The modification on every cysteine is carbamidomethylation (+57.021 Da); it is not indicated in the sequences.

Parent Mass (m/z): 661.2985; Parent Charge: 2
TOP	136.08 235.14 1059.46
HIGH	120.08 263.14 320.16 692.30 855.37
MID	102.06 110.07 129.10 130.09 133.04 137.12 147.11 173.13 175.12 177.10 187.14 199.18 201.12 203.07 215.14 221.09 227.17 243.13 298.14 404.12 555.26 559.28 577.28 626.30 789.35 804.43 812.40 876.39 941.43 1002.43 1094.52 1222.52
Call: VYGFYDECLR
Probability: 0.99
Molecular formula: C60H84N14O18S; Calculated monoisotopic mass: 1320.5809 Da; Matched intensity: 69%; Neutral mass: 1320.582 Da
Assigned peaks:
mz,ion
136.08,imm Y
1059.46,y8+
235.14,a2+
855.37,y6+
120.08,imm F
692.30,y5+
263.14,b2+
320.16,b3+
577.28,y4+
1222.52,y9+
1002.43,y7+
102.06,imm E
175.12,y1+
133.04,imm C(cam)
221.09,YG internal

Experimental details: Species sampled: Homo sapiens. Precursor fragmentation: HCD.